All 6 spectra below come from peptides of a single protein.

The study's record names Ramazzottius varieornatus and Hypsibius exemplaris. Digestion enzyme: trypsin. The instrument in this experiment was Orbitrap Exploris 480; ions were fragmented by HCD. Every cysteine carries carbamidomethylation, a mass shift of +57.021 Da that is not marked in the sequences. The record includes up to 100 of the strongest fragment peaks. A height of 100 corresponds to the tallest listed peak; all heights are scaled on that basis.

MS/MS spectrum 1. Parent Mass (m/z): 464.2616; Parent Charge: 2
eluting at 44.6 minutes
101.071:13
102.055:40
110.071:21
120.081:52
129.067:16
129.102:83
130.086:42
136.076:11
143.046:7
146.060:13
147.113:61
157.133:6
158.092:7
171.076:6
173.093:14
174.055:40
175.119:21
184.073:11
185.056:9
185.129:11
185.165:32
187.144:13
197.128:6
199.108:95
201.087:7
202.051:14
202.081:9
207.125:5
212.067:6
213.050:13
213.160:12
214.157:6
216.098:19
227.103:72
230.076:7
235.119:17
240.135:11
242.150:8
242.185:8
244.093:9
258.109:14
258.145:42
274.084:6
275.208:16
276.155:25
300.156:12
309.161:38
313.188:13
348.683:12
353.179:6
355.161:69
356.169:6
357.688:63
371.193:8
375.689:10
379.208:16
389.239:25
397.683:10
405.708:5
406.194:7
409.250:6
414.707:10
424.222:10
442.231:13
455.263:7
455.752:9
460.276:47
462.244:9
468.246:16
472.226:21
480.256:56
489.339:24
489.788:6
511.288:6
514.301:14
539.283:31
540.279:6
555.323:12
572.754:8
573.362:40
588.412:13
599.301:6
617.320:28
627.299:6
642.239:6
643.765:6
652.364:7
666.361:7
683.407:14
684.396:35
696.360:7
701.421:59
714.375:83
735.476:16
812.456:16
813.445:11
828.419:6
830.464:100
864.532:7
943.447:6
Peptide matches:
1. PEQIALEK (high, 99%)
Explained peaks:
101.071  imm Q
102.055  imm E
129.102  y1-H2O
130.086  y1-NH3
147.113  y1
157.133  internal IA-CO
185.129  internal IA
199.108  a2
214.157  internal QI-CO
227.103  b2
242.150  internal QI
258.109  internal EQ
258.145  y2-H2O
276.155  y2
313.188  internal QIA
355.161  b3
371.193  internal EQI
389.239  y3
442.231  internal EQIA
455.752  prec-NH3 2+
460.276  y4
468.246  b4
511.288  a5
539.283  b5
573.362  y5
652.364  b6
683.407  y6-H2O
684.396  y6-NH3
701.421  y6
812.456  y7-H2O
830.464  y7

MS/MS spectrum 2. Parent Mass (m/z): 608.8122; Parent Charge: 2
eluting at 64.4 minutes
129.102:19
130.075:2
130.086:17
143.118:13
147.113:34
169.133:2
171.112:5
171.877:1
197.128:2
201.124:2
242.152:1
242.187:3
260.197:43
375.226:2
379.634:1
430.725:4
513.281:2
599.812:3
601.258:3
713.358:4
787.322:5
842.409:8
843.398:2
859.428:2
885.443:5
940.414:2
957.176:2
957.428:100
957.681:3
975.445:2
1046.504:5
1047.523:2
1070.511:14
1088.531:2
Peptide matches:
1. GIADRAEEDIK (high, 99%)
Explained peaks:
129.102  y1-H2O
130.086  y1-NH3
143.118  a2
147.113  y1
171.112  b2
242.152  b3
242.187  y2-H2O
260.197  y2
375.226  y3
430.725  y7 2+
513.281  b5
599.812  prec-H2O 2+
713.358  b7
842.409  b8
940.414  b9-NH3
957.428  b9
1046.504  y9
1070.511  b10

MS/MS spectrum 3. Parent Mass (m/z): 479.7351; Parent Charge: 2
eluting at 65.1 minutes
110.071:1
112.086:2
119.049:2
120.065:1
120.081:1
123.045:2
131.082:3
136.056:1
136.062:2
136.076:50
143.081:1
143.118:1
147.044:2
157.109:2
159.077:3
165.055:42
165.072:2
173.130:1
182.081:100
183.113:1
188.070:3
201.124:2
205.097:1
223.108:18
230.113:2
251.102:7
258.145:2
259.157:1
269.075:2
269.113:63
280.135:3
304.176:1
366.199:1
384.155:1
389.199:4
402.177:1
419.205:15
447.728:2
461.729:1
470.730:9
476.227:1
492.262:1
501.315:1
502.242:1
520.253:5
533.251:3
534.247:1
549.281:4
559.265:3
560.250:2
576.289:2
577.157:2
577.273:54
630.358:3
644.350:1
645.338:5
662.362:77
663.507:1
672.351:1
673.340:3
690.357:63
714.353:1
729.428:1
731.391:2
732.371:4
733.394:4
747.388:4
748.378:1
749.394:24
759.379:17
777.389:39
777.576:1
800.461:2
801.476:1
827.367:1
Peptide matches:
1. RFDTGLSY (high, 99%)
Explained peaks:
112.086  imm R-NH3
120.081  imm F
131.082  internal TG-CO
136.076  imm Y
159.077  internal TG
173.130  internal LS-CO
182.081  y1
183.113  internal LS-H2O
201.124  internal LS
251.102  y2-H2O
258.145  internal GLS
269.113  y2
280.135  b5-H2O 2+
304.176  b2
389.199  b7 2+
402.177  b3-NH3
419.205  b3
470.730  prec-H2O 2+
502.242  b4-H2O
520.253  b4
549.281  a5
559.265  b5-H2O
560.250  b5-NH3
577.273  b5
662.362  a6
672.351  b6-H2O
690.357  b6
749.394  a7
759.379  b7-H2O
777.389  b7

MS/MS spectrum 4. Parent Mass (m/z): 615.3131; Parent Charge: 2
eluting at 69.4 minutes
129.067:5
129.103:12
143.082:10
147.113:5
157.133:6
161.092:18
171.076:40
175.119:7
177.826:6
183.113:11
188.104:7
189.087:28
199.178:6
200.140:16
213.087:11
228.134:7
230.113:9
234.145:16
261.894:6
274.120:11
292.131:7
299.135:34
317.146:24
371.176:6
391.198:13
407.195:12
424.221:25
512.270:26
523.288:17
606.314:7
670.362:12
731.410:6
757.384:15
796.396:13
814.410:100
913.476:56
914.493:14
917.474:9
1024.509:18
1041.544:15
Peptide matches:
1. STQVGSFVW(kyn)SK (fairly high, 90%)
Explained peaks:
129.103  y1-H2O
147.113  y1
161.092  a2
171.076  b2-H2O
189.087  b2
200.140  internal QV-CO
228.134  internal QV
230.113  internal TQ
234.145  y2
274.120  internal GSF-H2O
292.131  internal GSF
299.135  b3-H2O
317.146  b3
391.198  internal VGSF
407.195  y3-NH3
424.221  y3
512.270  y9-H2O 2+
523.288  y4
670.362  y5
757.384  y6
796.396  y7-H2O
814.410  y7
913.476  y8
1024.509  y9-NH3
1041.544  y9

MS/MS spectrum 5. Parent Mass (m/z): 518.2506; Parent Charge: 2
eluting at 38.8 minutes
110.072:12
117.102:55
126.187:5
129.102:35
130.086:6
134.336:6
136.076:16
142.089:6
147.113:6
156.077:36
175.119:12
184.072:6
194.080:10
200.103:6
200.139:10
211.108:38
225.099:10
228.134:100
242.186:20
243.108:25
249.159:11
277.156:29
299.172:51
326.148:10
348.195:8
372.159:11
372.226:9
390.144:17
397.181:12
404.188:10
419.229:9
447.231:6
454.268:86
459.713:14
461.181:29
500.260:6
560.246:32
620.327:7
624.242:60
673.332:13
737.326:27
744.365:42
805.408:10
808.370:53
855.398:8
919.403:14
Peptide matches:
1. VQAIYAM(ox)SH (high, 99%)
Explained peaks:
110.072  imm H
136.076  imm Y
156.077  y1
200.103  internal QA
200.139  a2
211.108  b2-NH3
225.099  y2-H2O
228.134  b2
243.108  y2
249.159  internal IY-CO
277.156  internal IY
299.172  b3
326.148  y3-CH4SO
348.195  internal AIY
390.144  y3
397.181  y4-CH4SO
419.229  internal AIYA
459.713  y8-H2O 2+
461.181  y4
560.246  y5-CH4SO
624.242  y5
673.332  y6-CH4SO
737.326  y6
744.365  y7-CH4SO
808.370  y7
919.403  y8-NH3

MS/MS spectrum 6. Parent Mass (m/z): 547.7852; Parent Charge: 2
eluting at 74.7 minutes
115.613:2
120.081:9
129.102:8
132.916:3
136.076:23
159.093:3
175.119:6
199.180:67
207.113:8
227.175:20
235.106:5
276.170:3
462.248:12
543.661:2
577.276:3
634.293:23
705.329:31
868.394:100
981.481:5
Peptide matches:
1. LIYAGDWTR (high, 99%)
Explained peaks:
136.076  imm Y
159.093  imm W
175.119  y1
199.180  a2
207.113  internal YA-CO
227.175  b2
235.106  internal YA
276.170  y2
462.248  y3
577.276  y4
634.293  y5
705.329  y6
868.394  y7
981.481  y8

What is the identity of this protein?
Vitellogenin (RvY_01318-1, A0A1D1UN12, Ramazzottius varieornatus).